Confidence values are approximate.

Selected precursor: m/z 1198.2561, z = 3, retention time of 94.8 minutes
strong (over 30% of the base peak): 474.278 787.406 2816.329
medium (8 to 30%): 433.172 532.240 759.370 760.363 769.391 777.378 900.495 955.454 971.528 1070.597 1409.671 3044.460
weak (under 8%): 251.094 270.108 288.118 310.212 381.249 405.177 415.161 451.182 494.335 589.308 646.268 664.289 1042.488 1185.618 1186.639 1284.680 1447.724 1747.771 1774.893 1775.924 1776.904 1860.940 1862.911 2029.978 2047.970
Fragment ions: 787.406 = y7; 2816.329 = y26; 474.278 = y4; 971.528 = y9; 433.172 = b4-H2O; 900.495 = y8; 777.378 = b7; 759.370 = b7-H2O; 1070.597 = y10; 532.240 = b5-H2O; 760.363 = b7-NH3; 769.391 = y7-H2O; 589.308 = y5; 270.108 = b3-H2O; 381.249 = int PVIA; 1185.618 = y11; 664.289 = b6; 1774.893 = y16; 2029.978 = y19-H2O; 2047.970 = y19; 494.335 = int PVIAL; 288.118 = b3; 310.212 = int IPV; 1284.680 = y12; 451.182 = b4
Interpretation: EASYVNIPVIALC[Carbamidomethyl]DADSPTEYVDVAIPTN[Deamidated]NKGR (85%)
PTMs: carbamidomethylation on C13 and deamidation on N29; Elemental formula: C156H246N40O55S; Monoisotopic mass: 3591.7403 Da; Mass error: +1.7 ppm; Share of listed intensity explained: 79%; Measured neutral mass: 3591.746 Da; Order not shown by the fragments: E1-S3, V5-N6, P8-D14, A15-S17, P18-Y21, P27-T28, N30-R33

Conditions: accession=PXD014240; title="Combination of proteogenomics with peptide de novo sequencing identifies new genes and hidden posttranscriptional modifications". This one is from Sordaria macrospora. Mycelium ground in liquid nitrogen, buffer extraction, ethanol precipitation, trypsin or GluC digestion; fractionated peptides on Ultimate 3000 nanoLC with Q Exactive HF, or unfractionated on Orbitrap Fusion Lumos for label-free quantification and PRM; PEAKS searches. The sample: strain: R19027 (wild type); genotype: wild type; genome: PRJNA391581; material: mycelium; time: 7 days; medium: BMM liquid medium; method: trypsin digestion, pH 8. Digestion was done with trypsin.